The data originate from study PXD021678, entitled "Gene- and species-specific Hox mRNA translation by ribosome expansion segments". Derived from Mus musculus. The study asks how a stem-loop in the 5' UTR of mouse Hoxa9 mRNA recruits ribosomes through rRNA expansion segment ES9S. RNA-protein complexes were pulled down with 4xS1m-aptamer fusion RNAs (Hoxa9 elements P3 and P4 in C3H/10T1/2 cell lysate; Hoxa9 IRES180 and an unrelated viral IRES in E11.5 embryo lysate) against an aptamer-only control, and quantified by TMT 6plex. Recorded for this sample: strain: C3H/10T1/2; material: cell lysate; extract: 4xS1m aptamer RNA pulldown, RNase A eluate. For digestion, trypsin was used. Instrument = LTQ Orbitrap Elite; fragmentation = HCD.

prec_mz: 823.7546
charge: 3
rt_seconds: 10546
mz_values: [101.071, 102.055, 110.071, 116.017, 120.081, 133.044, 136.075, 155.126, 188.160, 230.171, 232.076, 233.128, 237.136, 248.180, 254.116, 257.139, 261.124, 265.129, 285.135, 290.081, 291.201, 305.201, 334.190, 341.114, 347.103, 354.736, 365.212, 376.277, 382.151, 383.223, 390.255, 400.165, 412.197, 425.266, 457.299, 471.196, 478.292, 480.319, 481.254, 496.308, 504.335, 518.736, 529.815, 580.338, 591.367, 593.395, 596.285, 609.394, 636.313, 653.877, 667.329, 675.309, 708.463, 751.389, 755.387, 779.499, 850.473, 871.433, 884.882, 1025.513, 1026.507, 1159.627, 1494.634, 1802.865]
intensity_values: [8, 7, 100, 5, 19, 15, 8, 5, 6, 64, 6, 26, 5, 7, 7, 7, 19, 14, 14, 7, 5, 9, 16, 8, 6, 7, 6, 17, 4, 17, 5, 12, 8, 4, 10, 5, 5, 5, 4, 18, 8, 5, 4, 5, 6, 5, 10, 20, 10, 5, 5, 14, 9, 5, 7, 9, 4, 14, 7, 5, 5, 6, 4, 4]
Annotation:
675.31,y6+
871.43,y8+ +PV
383.22,b1+ +(+229.16)-H(+15.99)
496.31,b2+ +I
609.39,b3+ +I
305.20,b3++
708.46,b4+ +V
354.74,b4++
779.50,b5+ +A
390.26,b5++
334.19,internal PVH
347.10,internal C(+57.02)EG
400.17,internal HFD
481.25,internal PVHF
596.29,internal PVHFD
102.06,imm E
110.07,imm H
120.08,imm F
133.04,imm C(cam)
136.08,imm Y
230.17,cleaved tag
Proposed sequence: (+229.16)-H(+15.99)IIVAC(+57.02)EGNPYVPVHFDASV
Confidence: 0.40
Observed mass: 2468.242 Da